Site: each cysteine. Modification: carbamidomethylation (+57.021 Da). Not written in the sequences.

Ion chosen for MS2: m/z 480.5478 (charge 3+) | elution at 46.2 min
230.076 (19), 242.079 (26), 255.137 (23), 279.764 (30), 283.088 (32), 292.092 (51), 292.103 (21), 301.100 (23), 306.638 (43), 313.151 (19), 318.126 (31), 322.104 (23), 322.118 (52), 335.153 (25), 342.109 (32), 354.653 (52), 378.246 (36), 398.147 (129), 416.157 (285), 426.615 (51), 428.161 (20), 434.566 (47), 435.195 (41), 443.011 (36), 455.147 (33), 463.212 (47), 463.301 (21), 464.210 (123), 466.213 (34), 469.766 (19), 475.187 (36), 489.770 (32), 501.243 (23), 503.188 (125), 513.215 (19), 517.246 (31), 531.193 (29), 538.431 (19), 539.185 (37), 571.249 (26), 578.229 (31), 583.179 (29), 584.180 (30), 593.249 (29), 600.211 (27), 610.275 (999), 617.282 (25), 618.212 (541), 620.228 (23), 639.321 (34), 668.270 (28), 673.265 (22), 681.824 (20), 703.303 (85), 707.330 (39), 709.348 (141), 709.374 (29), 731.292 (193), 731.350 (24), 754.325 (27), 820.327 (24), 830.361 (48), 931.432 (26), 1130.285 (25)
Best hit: DSHYDLVFQCR [99%]
Formula: C62H90N18O20S
Monoisotopic mass: 1438.6299 Da
Error: -5.8 ppm
Explained intensity: 61%
Bonds covered: 6 of 10
Assignments: y_2 = 335.153, y_3 = 463.212, y_4 = 610.275, y_5 = 709.348, b_4 = 503.188, b_5 = 618.212, b_6 = 731.292, b_7 = 830.361, y_2-17 = 318.126, y_4-17 = 593.249, b_3-18 = 322.118, b_5-18 = 600.211, a_6 = 703.303, internal HYD = 416.157

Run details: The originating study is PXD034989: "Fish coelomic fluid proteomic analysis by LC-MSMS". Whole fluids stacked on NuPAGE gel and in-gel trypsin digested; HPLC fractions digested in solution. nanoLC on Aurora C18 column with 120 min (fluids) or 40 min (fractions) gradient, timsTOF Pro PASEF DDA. Proteins were digested with trypsin. The spectra were recorded on timsTOF Pro.